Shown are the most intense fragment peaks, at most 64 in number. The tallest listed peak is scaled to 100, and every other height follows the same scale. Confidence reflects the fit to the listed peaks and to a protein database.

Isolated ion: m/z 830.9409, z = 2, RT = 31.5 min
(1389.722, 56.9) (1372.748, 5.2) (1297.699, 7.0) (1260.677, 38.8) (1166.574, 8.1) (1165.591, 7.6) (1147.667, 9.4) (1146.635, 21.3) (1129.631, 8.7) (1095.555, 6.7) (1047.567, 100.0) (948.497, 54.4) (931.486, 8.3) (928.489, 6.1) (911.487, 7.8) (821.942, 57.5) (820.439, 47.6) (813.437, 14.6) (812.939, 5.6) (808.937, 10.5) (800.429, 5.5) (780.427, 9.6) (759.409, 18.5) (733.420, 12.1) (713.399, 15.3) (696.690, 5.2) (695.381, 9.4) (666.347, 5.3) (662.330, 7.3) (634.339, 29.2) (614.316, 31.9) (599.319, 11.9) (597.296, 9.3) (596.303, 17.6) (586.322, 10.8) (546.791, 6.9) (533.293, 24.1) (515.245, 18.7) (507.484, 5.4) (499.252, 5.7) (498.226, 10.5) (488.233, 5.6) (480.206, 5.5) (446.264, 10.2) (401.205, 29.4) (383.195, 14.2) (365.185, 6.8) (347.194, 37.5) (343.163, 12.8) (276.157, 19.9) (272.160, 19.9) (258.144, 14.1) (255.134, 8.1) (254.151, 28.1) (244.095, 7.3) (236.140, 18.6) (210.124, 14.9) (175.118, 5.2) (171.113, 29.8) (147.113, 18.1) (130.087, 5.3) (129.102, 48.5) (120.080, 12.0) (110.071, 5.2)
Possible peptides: {"(ac)-TKENVVQSVTSVAEK": "99%"}
Formula: C70H121N19O27
Monoisotopic mass: 1659.8679 Da
Protein: Gamma-synuclein (SNCG, O76070)
Location: 44-58
Organism: Homo sapiens
Observed mass: 1659.867 Da
Order not shown by the fragments: none
Identified fragments:
(1389.722, 56.9)[y13] (1372.748, 5.2)[?] (1297.699, 7.0)[?] (1260.677, 38.8)[y12] (1166.574, 8.1)[?] (1165.591, 7.6)[?] (1147.667, 9.4)[?] (1146.635, 21.3)[y11] (1129.631, 8.7)[?] (1095.555, 6.7)[?] (1047.567, 100.0)[y10] (948.497, 54.4)[y9] (931.486, 8.3)[y9-NH3] (928.489, 6.1)[b8] (911.487, 7.8)[?] (821.942, 57.5)[prec-H2O 2+] (820.439, 47.6)[y8] (813.437, 14.6)[?] (812.939, 5.6)[?] (808.937, 10.5)[?] (800.429, 5.5)[?] (780.427, 9.6)[?] (759.409, 18.5)[y14 2+] (733.420, 12.1)[y7] (713.399, 15.3)[?] (696.690, 5.2)[?] (695.381, 9.4)[b6-H2O] (666.347, 5.3)[?] (662.330, 7.3)[?] (634.339, 29.2)[y6] (614.316, 31.9)[b5] (599.319, 11.9)[b11-H2O 2+] (597.296, 9.3)[b5-NH3] (596.303, 17.6)[b5-H2O] (586.322, 10.8)[a5] (546.791, 6.9)[?] (533.293, 24.1)[y5] (515.245, 18.7)[b4] (507.484, 5.4)[?] (499.252, 5.7)[?] (498.226, 10.5)[b4-NH3] (488.233, 5.6)[?] (480.206, 5.5)[?] (446.264, 10.2)[y4] (401.205, 29.4)[b3] (383.195, 14.2)[b3-H2O] (365.185, 6.8)[?] (347.194, 37.5)[y3] (343.163, 12.8)[ENV internal] (276.157, 19.9)[y2] (272.160, 19.9)[b2] (258.144, 14.1)[y2-H2O] (255.134, 8.1)[b2-NH3] (254.151, 28.1)[b2-H2O] (244.095, 7.3)[EN internal] (236.140, 18.6)[?] (210.124, 14.9)[?] (175.118, 5.2)[?] (171.113, 29.8)[VA internal] (147.113, 18.1)[y1] (130.087, 5.3)[y1-NH3] (129.102, 48.5)[y1-H2O] (120.080, 12.0)[?] (110.071, 5.2)[?]

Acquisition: Origin (species): Homo sapiens. Cleaved with trypsin. Note that fragmentation was by HCD.